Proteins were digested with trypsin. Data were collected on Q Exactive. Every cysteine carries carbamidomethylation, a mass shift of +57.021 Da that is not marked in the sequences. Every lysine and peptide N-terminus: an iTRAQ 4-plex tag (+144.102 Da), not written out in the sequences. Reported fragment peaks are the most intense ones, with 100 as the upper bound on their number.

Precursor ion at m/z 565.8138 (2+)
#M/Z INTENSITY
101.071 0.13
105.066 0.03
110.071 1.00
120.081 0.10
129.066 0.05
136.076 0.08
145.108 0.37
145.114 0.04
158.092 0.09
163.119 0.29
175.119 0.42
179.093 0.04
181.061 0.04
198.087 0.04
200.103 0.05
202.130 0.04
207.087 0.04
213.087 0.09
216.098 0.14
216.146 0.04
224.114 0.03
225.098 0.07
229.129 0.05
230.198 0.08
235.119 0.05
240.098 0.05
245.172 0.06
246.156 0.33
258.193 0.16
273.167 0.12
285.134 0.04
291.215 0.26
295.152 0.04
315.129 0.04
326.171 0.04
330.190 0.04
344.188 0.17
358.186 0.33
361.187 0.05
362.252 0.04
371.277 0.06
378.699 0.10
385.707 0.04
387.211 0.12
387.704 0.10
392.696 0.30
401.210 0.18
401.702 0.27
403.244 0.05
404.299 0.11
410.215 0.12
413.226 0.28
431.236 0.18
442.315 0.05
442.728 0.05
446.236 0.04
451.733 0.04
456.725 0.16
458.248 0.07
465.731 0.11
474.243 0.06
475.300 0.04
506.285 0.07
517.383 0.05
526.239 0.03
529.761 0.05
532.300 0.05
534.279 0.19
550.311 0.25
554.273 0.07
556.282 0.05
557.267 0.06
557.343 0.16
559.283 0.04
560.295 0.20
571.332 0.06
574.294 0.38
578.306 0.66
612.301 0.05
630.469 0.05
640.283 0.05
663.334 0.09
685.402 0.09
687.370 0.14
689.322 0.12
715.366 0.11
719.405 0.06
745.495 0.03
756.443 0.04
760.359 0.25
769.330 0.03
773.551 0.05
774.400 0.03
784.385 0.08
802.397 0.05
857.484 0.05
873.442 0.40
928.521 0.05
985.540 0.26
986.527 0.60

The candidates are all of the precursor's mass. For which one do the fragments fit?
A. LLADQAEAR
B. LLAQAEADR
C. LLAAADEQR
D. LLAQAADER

A (LLADQAEAR).

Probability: 0.90
Identified fragments:
175.119,y1 +R
246.156,y2 +A
446.236,y4 +AE
574.294,y5 +Q
689.322,y6 +D
760.359,y7 +A
873.442,y8 +L
258.193,b1 +L
371.277,b2 +L
442.315,b3 +A
557.343,b4 +D
685.402,b5 +Q
756.443,b6 +A
158.092,y1-NH3
229.129,y2-NH3
556.282,y5-H2O
557.267,y5-NH3
230.198,a1
315.129,int(ADQ)
101.071,immonium Q
145.108,cleaved tag